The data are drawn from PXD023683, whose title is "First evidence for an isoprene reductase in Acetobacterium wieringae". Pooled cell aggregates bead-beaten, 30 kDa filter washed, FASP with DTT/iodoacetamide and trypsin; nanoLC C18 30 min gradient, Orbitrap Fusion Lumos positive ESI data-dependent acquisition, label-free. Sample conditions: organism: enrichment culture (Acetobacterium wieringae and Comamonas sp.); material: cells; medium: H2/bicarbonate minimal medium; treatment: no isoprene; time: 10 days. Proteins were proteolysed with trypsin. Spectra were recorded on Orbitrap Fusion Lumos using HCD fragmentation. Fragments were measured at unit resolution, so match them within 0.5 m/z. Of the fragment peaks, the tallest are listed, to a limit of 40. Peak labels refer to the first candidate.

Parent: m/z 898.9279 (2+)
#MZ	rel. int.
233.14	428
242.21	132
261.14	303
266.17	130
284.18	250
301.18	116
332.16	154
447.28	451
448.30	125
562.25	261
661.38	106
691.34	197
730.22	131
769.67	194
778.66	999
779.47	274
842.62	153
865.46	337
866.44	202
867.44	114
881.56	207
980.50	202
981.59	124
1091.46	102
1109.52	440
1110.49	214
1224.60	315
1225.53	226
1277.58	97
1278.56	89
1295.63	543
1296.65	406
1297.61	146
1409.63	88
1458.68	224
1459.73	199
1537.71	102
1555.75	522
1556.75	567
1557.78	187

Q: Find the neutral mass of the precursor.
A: Computed: 1795.841 Da. Method: (m/z − 1.00728) × 2.

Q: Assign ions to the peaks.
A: 284.18 -> y2; 447.28 -> y3; 562.25 -> y4; 661.38 -> y5; 865.46 -> y7; 980.50 -> y8; 1109.52 -> y9; 1224.60 -> y10; 1295.63 -> y11; 1458.68 -> y12; 1555.75 -> y13; 778.66 -> y13^2+; 842.62 -> y14^2+; 242.21 -> b2; 266.17 -> y2-H2O; 1091.46 -> y9-H2O; 1277.58 -> y11-H2O; 1537.71 -> y13-H2O; 448.30 -> y3 isotope; 866.44 -> y7 isotope; 981.59 -> y8 isotope; 1110.49 -> y9 isotope; 1225.53 -> y10 isotope; 1296.65 -> y11 isotope; 1459.73 -> y12 isotope; 1556.75 -> y13 isotope

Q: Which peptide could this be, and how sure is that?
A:
#1 LKPYADEDGFVDYHK (confidence 0.99)

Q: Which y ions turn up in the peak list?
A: y2, y3, y4, y5, y7, y8, y9, y10, y11, y12, y13 and y14.

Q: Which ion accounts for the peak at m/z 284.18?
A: That's y2 at m/z 284.18, in other words the last 2 residues (HK), charge 1+.

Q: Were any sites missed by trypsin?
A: Zero.